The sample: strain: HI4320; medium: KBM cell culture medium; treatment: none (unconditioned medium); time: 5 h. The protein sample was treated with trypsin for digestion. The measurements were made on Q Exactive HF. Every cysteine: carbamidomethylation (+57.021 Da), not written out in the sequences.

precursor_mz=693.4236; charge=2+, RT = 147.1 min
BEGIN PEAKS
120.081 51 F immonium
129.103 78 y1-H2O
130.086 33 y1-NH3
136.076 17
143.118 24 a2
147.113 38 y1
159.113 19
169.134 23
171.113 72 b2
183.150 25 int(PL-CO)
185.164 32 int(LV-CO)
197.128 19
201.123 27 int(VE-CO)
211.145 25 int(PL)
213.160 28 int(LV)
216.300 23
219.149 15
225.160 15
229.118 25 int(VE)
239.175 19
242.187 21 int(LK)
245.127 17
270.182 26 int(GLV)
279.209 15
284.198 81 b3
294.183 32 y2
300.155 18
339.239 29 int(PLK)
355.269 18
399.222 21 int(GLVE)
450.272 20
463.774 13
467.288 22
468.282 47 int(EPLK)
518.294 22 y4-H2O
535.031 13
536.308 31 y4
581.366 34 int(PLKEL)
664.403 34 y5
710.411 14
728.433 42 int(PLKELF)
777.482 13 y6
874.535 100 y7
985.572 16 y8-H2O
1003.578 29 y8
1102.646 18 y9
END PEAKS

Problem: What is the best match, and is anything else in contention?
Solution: LGLVEPLKELFK - firm